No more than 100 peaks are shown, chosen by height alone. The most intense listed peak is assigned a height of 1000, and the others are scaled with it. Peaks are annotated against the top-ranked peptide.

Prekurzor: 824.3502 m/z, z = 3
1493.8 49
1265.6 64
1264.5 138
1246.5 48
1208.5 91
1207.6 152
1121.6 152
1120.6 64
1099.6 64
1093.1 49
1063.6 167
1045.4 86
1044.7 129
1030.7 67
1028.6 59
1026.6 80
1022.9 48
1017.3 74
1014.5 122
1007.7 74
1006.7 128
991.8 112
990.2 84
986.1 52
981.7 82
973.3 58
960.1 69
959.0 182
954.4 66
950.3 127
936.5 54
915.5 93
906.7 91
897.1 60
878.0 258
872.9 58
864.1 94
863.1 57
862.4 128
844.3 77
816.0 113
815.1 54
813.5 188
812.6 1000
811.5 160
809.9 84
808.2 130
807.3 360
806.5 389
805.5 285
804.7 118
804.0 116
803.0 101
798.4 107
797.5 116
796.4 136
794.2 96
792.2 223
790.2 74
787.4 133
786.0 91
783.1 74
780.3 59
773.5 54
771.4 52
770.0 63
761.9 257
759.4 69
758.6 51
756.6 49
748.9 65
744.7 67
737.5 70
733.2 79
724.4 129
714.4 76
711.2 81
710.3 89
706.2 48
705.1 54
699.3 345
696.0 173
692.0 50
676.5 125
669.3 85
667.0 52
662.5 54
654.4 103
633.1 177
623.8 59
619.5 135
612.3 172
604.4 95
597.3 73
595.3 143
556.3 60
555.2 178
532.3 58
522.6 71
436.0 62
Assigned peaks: y10 (699.3), b16^2+ (805.5), b17-H2O^2+ (878.0), b15^2+ (761.9), b19^2+ (959.0), y8 (555.2), y17^2+ or b11^2+ (633.1), b13-H2O^2+ (696.0), b3 (612.3), b10 or y16 (1207.6), y17 or b11 (1264.5), b16-H2O^2+ or b6-NH3 (796.4), b14-H2O^2+ (724.4), b22^2+ (1044.7), y11 (862.4), y16^2+ or b10^2+ (604.4), b18^2+ (915.5), b4 (669.3), b9-H2O (1026.6), y18^2+ (714.4), y15 (1120.6), y8 iso1 (556.3), y14^2+ (532.3)
Ranked matches:
1. (+304.21)-GSYGSGGSSYGSGGGSYGSGGGGGGHG	0.99
Molecular formula: C94[13C]7H144N30[15N]2O41 | Calculated monoisotopic mass: 2470.0342 Da | Explained intensity: 30% | Backbone bonds with an ion: 11 of 26 | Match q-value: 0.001 | From protein: Keratin, type II cytoskeletal 1 (KRT1, P04264) | Species: Homo sapiens | Precursor neutral mass: 2470.029 Da

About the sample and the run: Species of origin: Homo sapiens. Sample conditions: strain: HEK293A; material: cells; extract: streptavidin pulldown of biotinylated proteins; multiplexed conditions: Galphaq(Q209L)-TurboID, Galphaq(wild type)-TurboID, TurboID-CaaX control. Peptides were generated by digestion with trypsin. For these measurements the instrument was Orbitrap Fusion and fragmentation was done by CID. MS2 resolution: low (0.5 m/z tolerance).